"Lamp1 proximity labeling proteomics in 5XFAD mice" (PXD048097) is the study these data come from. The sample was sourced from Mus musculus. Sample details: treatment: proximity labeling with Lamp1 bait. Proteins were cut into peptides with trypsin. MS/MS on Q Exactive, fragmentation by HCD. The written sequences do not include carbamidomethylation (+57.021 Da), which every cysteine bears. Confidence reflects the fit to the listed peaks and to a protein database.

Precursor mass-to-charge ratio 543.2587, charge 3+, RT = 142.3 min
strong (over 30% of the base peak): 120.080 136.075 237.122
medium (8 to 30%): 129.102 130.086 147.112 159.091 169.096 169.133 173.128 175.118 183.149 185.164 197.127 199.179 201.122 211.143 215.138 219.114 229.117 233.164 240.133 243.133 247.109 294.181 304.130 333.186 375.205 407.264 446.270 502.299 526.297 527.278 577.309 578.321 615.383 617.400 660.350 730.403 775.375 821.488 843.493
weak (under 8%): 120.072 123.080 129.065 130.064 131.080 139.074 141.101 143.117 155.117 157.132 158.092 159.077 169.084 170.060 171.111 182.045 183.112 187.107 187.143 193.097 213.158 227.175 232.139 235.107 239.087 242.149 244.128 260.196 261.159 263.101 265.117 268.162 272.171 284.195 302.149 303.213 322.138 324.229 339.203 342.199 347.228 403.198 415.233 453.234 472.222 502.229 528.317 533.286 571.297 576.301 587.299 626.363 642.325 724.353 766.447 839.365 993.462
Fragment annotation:
- y1 +R, 175.118
- y2 +G, 232.139
- y3 +T, 333.186
- y4 +L, 446.270
- y5 +M, 577.309
- y6 +M(+15.99), 724.353
- y7 +D, 839.365
- b2 +M(+15.99)V, 247.109
- b3 +G, 304.130
- b4 +V, 403.198
- b7 +PAA, 642.325
- y1-17, 158.092
- y6-64, 660.350
- y7-64, 775.375
- b2-64, 183.112
- b3-64, 240.133
- b4-64, 339.203
- a2, 219.114
- a4, 375.205
- internal-VPA, 268.162
- internal-PAAFD, 502.229
- imm F, 120.080
Proposed sequence: M(+15.99)VGVPAAFDM(+15.99)MLTGR [firm, 98%]
Modified residues: oxidation on M1 and oxidation on M10; Chemical formula: C69H114N18O21S3; Theoretical neutral mass: 1626.7568 Da; Mass error: -1.6 ppm; Explained intensity: 32%; Bonds covered: 11 of 14; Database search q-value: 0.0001; Source protein: Trifunctional enzyme subunit alpha, mitochondrial (Hadha, Q8BMS1); Protein positions: 191-205; Order not shown by the fragments: M1-V2, P5-A7